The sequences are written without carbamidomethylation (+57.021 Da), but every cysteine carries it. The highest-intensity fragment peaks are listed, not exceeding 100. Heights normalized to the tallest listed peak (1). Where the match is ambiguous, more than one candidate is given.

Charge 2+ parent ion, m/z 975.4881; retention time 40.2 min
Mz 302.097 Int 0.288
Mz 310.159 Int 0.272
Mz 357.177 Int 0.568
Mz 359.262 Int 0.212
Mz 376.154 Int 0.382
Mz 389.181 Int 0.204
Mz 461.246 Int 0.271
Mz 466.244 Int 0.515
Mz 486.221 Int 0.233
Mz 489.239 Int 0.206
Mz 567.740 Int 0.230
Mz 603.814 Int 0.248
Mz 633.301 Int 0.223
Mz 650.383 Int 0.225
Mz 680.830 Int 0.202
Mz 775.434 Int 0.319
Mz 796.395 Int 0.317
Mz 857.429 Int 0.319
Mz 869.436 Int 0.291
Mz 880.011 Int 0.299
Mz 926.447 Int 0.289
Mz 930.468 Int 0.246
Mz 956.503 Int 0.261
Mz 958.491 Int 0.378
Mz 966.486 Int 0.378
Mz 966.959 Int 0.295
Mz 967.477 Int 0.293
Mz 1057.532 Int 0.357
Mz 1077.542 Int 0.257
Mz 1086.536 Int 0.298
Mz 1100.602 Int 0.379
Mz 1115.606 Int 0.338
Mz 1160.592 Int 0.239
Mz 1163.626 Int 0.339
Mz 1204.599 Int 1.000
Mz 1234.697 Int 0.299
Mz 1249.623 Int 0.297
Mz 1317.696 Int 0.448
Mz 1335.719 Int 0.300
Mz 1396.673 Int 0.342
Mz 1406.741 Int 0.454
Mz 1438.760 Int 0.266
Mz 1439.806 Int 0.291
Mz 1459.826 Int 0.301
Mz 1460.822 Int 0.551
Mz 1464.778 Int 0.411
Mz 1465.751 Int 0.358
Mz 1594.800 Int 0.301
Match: NELEFIFVTHMDDVLK
Estimated probability: 90%
Could also be: n/a
Modifications: none; Elemental formula: C89H136N20O27S; Calculated monoisotopic mass: 1948.9605 Da; Precursor error: +0.6 ppm; Share of listed intensity explained: 27%
Peak assignments:
359.262	y3
857.429	y7
1057.532	y9
1204.599	y10
1317.696	y11
1464.778	y12
357.177	b3
486.221	b4
966.486	precursor-H2O++
966.959	precursor-NH3++

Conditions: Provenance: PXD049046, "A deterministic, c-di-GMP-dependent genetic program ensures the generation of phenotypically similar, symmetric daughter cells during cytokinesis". Organism: Myxococcus xanthus. Recorded for this sample: material: cells; treatment: biotin 100 µM and cephalexin 35 µg/ml; time: 4 h; medium: 1% CTT liquid medium; extract: streptavidin enrichment of biotinylated proteins, on-bead tryptic digest. The peptides result from digestion with trypsin. Fragmentation by HCD; spectra measured on Orbitrap Exploris 480.